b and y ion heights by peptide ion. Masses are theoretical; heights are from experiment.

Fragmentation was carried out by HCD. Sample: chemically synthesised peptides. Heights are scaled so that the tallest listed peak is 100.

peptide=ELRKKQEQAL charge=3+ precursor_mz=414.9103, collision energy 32
132.102 100 y1+
203.139 15 y2+
392.245 12 b6++
399.235 12 b3+
456.767 20 b7++
500.799 17 y8++
520.796 30 b8++
527.330 11 b4+
556.315 47 b9++
655.425 6 b5+
783.484 7 b6+
912.526 8 b7+

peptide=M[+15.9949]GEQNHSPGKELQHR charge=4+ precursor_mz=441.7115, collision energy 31
175.119 28 y1+
312.178 18 y2+
322.182 7 y8+++
341.685 5 y5++
351.193 5 y9+++
396.879 7 y10+++
405.733 7 y6++
434.243 16 y7++
434.894 7 y11+++
440.236 25 y3+
482.770 100 y8++
520.594 6 y13+++
526.286 31 y9++
539.601 17 y14+++
553.320 27 y4+
682.363 20 y5+
867.480 11 y7+

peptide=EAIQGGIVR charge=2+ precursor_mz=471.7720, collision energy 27
175.119 9 y1+
201.087 29 b2+
222.650 1 y4++
274.187 10 y2+
314.171 6 b3+
315.190 11 y6++
371.732 14 y7++
387.271 3 y3+
407.251 1 y8++
442.230 2 b4+
444.293 14 y4+
501.314 100 y5+
629.373 89 y6+
742.457 22 y7+
813.494 2 y8+

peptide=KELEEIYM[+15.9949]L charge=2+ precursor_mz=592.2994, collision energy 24
132.102 19 y1+
258.145 3 b2+
279.137 56 y2+
371.229 8 b3+
371.703 3 b6++
442.201 35 y3+
453.234 25 b7++
500.271 10 b4+
526.752 42 b8++
555.285 6 y4+
629.314 18 b5+
684.327 5 y5+
742.398 78 b6+
813.370 3 y6+
905.461 100 b7+
1052.497 45 b8+

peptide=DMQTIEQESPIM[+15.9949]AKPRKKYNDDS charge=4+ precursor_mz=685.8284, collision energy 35
106.050 29 y1+
221.077 13 y2+
247.075 53 b2+
375.133 38 b3+
476.181 31 b4+
560.291 35 y14+++
589.302 16 y15+++
613.210 7 y5+
625.828 7 y10++
661.347 18 y11++
734.864 37 y12++
791.406 28 y13++
839.933 100 y14++
883.449 74 y15++
947.970 38 y16++
1011.999 25 y17++
1076.521 22 y18++
1122.554 23 y9+

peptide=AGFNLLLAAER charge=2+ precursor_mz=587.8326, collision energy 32
129.066 2 b2+
175.119 10 y1+
276.134 7 b3+
304.162 5 y2+
375.199 20 y3+
390.177 11 b4+
446.236 48 y4+
450.269 1 y8++
503.261 15 b5+
523.803 1 y9++
559.320 90 y5+
616.345 5 b6+
672.404 100 y6+
729.429 1 b7+
785.488 29 y7+
800.466 1 b8+
899.531 28 y8+
1046.599 2 y9+
1103.621 2 y10+

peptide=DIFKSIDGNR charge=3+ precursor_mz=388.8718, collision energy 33
175.119 17 y1+
229.118 6 b2+
289.162 4 y2+
346.183 49 y3+
395.214 14 y7++
461.210 30 y4+
468.749 4 y8++
574.294 17 y5+
591.314 7 b5+
661.326 100 y6+
789.421 5 y7+

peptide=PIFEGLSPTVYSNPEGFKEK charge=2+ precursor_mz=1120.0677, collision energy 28
211.144 11 b2+
358.213 12 b3+
544.277 16 b5+
657.361 25 b6+
744.393 28 b7+
748.375 34 y13++
834.436 26 y7+
1014.999 34 y18++
1035.510 20 y9+
1198.574 17 y10+
1495.743 100 y13+
1582.775 50 y14+

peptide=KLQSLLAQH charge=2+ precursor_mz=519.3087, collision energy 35
156.077 100 y1+
242.186 8 b2+
284.135 9 y2+
285.684 1 b5++
291.174 1 y5++
342.226 1 b6++
355.172 18 y3+
370.245 6 b3+
377.745 1 b7++
398.719 1 y7++
455.261 1 y8++
457.277 2 b4+
468.257 9 y4+
570.361 5 b5+
581.341 4 y5+
668.373 8 y6+
683.445 5 b6+
754.482 6 b7+
796.431 6 y7+
882.541 5 b8+
909.515 6 y8+

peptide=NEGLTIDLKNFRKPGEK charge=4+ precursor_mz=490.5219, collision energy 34
147.113 27 y1+
215.618 1 y4++
244.093 29 b2+
276.155 3 y2+
301.114 8 b3+
325.851 1 y8+++
333.177 2 y3+
357.716 1 y6++
368.549 2 y9+++
406.244 76 y10+++
414.198 1 b4+
430.230 19 y4+
444.586 14 y11+++
482.281 53 y12+++
488.272 41 y8++
510.619 5 b13+++
515.246 1 b5+
515.963 42 y13+++
552.320 38 y9++
553.658 6 y14+++
558.325 6 y5+
572.665 6 y15+++
608.862 42 y10++
666.375 100 y11++
714.426 6 y6+
722.917 32 y12++
765.425 5 b13++
773.441 43 y13++
861.494 3 y7+
975.537 9 y8+
1103.632 3 y9+
1331.743 1 y11+

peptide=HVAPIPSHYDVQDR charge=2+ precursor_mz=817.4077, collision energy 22
175.119 9 y1+
237.135 46 b2+
308.172 47 b3+
517.273 12 y4+
518.309 23 b5+
558.757 10 y9++
559.275 2 b10++
632.300 3 y5+
663.826 8 y11++
699.344 100 y12++
748.878 14 y13++
795.363 3 y6+
932.422 3 y7+
1116.507 30 y9+
1117.542 17 b10+
1326.644 54 y11+
1397.681 40 y12+
1459.696 7 b13+

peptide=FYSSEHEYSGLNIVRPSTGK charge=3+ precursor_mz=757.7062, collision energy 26
147.113 18 y1+
204.134 9 y2+
311.139 29 b2+
372.722 4 y7++
398.171 6 b3+
486.285 13 y9++
489.267 17 y5+
542.827 5 y10++
565.725 5 b9++
571.338 11 y11++
594.236 6 b10++
614.854 10 y12++
645.368 15 y6+
696.386 26 y13++
707.799 15 b12++
744.436 40 y7+
751.305 11 b6+
760.907 31 y14++
829.436 62 y15++
857.520 15 y8+
880.347 8 b7+
891.926 13 b15++
893.958 11 y16++
937.474 28 y17++
980.990 100 y18++
1034.492 12 b18++
1062.521 17 y19++
1063.003 30 b19++
1187.464 15 b10+
1300.548 9 b11+
1391.764 5 y13+
1414.591 9 b12+